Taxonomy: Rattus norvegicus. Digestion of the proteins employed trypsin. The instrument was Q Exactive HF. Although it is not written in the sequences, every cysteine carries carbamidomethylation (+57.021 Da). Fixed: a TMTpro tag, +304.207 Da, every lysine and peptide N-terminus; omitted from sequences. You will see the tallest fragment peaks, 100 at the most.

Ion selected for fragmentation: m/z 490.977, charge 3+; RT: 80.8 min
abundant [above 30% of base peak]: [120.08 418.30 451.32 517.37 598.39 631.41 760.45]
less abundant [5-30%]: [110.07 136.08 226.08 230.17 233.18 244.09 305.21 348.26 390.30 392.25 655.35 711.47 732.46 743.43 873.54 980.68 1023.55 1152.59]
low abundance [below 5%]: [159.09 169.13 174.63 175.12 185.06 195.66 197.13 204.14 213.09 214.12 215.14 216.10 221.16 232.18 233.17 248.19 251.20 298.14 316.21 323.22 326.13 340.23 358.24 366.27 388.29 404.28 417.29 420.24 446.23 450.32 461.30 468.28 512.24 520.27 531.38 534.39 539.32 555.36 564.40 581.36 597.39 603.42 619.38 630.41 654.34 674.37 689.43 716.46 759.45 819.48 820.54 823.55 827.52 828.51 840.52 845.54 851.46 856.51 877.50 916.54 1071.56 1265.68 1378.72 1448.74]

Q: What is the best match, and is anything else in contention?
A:
  IVNELFK	very high

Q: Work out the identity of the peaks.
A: 120.08 = F immonium | 214.12 = internal VN | 216.10 = internal NE-CO | 226.08 = internal NE-H2O | 244.09 = internal NE | 305.21 = whole tag | 390.30 = a1 | 418.30 = b1 | 451.32 = y1 | 517.37 = b2 | 581.36 = y2-NH3 | 598.39 = y2 | 603.42 = a3 | 631.41 = b3 | 711.47 = y3 | 732.46 = a4 | 743.43 = b4-NH3 | 760.45 = b4 | 840.52 = y4 | 845.54 = a5 | 856.51 = b5-NH3 | 873.54 = b5

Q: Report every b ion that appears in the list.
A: b1, b2, b3, b4 and b5.

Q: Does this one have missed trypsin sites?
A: Count: 0.

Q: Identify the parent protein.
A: UBX domain-containing protein 2B (Ubxn2b, P0C627), residues 84 to 90.